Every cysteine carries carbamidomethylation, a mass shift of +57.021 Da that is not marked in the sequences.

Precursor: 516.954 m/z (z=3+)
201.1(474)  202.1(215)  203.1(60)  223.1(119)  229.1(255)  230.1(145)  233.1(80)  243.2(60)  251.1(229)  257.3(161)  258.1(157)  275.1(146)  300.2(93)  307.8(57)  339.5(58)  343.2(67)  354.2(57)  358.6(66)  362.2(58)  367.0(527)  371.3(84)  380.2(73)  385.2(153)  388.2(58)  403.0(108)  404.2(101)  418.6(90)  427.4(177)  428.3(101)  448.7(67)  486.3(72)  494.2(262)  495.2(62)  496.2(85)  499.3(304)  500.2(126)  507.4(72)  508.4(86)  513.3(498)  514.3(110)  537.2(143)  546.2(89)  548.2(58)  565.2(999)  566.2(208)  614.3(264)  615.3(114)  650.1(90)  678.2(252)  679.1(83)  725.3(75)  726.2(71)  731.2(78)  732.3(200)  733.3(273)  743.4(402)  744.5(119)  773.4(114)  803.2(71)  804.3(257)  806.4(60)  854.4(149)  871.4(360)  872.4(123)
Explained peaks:
513.3 y4+
257.3 y4++
614.3 y5+
307.8 y5++
743.4 y6+
871.4 y7+
650.1 y11++
251.1 b2+
380.2 b3+
494.2 b4+
565.2 b5+
678.2 b6+
806.4 b7+
233.1 b2-H2O+
362.2 b3-H2O+
548.2 b5-NH3+
223.1 a2+
537.2 a5+
495.2 b4+ iso1
514.3 y4+ iso1
566.2 b5+ iso1
615.3 y5+ iso1
679.1 b6+ iso1
744.5 y6+ iso1
872.4 y7+ iso1
Best hit: HLENAIQETPLRK
Posterior probability: 99%
Modifications: none
Elemental formula: C67H113N21O21
Explained intensity: 48%
Bond coverage: 8 of 12
Organism: Bacillus subtilis
Measured neutral mass: 1547.840 Da

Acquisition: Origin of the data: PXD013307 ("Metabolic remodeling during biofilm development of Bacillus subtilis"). Sampled organism(s): Bacillus subtilis subsp. subtilis NCIB 3610 = ATCC 6051 = DSM 10. Conditions of this sample: strain: NCIB 3610; material: pellicle biofilm cells; time: 32 h. Digestion: trypsin. Fragment ions were generated by HCD. Low-resolution MS/MS; allow 0.5 m/z on fragment masses.